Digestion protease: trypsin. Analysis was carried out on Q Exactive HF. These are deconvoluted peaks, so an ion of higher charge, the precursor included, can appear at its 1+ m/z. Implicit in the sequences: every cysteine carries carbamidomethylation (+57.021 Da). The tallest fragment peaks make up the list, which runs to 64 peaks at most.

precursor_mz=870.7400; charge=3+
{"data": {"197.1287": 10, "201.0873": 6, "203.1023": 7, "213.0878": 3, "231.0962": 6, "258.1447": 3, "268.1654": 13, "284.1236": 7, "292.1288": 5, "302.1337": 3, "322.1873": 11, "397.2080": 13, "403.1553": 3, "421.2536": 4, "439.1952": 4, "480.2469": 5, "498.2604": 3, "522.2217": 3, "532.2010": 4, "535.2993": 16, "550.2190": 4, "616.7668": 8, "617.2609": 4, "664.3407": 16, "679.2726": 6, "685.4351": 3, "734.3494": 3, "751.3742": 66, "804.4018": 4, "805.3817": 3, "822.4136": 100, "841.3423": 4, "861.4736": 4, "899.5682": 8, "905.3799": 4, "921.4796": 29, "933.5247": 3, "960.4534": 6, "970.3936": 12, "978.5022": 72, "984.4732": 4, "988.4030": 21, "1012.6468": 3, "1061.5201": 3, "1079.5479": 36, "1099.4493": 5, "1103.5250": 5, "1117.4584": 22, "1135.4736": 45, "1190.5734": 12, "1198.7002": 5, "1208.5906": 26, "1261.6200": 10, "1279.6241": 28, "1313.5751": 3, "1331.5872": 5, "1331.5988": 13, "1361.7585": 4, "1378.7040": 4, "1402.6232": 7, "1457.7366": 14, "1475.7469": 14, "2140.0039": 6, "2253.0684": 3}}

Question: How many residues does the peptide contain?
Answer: A total of 24 residues.

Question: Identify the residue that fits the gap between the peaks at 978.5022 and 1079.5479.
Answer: The spacing of 101.0457 matches threonine (T), whose residue mass is 101.0477.

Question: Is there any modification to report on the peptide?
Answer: Yes. Modification entry: deamidation on N3.

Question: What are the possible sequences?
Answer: TEN[Deamidated]GFFSGFFPVAETGVASENVFR (confidence 95%)

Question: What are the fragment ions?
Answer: 197.1287 (PV internal), 201.0873 (AE internal), 203.1023 (a_2), 213.0878 (b_2-18), 231.0962 (b_2), 258.1447 (TGV internal), 268.1654 (PVA internal), 284.1236 (AET-18 internal), 292.1288 (FSG internal), 302.1337 (AET internal), 322.1873 (y_2), 397.2080 (PVAE internal), 421.2536 (y_3), 439.1952 (GFFS internal), 522.2217 (a_5), 532.2010 (b_5-18), 535.2993 (y_4), 550.2190 (b_5), 664.3407 (y_5), 679.2726 (b_6-18), 734.3494 (y_6-17), 751.3742 (y_6), 804.4018 (y_7-18), 805.3817 (y_7-17), 822.4136 (y_7), 841.3423 (b_8), 921.4796 (y_8), 970.3936 (b_9-18), 978.5022 (y_9), 988.4030 (b_9), 1079.5479 (y_10), 1117.4584 (b_10-18), 1135.4736 (b_10), 1190.5734 (y_22^2), 1208.5906 (y_11), 1261.6200 (y_12-18), 1279.6241 (y_12), 1313.5751 (b_12-18), 1331.5988 (b_12), 1378.7040 (y_13), 1402.6232 (b_13), 1457.7366 (y_14-18), 1475.7469 (y_14)

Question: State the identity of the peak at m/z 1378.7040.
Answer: The peak at m/z 1378.7040 belongs to y_13, i.e. the last 13 residues (VAETGVASENVFR), charge 1+.

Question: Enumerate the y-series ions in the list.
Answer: y2, y3, y4, y5, y6, y7, y8, y9, y10, y11, y12, y13, y14 and y22.

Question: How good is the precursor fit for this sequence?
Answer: Error -3.5 ppm vs. calculated m/z 870.7431.

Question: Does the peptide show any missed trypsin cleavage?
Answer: There are none.